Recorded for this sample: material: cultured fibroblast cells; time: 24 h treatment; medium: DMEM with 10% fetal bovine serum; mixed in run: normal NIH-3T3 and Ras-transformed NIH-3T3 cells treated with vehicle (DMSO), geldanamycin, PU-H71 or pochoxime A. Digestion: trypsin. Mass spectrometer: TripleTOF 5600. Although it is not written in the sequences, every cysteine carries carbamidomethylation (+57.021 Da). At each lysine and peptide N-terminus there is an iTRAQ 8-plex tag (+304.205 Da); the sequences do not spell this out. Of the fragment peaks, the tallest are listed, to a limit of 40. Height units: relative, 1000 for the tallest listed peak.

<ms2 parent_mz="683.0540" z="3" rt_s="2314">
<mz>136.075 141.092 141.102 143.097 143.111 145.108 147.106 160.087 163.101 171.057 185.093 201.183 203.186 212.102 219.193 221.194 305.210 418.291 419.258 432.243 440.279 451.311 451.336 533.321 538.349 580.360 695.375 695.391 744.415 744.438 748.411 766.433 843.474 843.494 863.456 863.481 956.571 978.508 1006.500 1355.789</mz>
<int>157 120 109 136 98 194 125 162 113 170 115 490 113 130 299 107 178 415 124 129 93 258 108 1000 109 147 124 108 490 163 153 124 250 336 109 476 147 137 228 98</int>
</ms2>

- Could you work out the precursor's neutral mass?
  It is 2046.140 Da, since (m/z − 1.00728) × 3 gives that value.

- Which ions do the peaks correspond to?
  y(1): 451.311
y(2): 580.360
y(3): 695.391
y(4): 766.433
y(5): 863.481
y(5)++: 432.243
y(6): 978.508
b(1): 418.291
b(2): 533.321
b(4): 744.415
b(5): 843.494
b(6): 956.571
y(4)-H2O: 748.411
int PN: 212.102

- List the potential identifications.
  IDPNVLLDPADEK (high)

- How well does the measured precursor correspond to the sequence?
  The theoretical m/z is 683.0559, which gives an error of -2.8 ppm.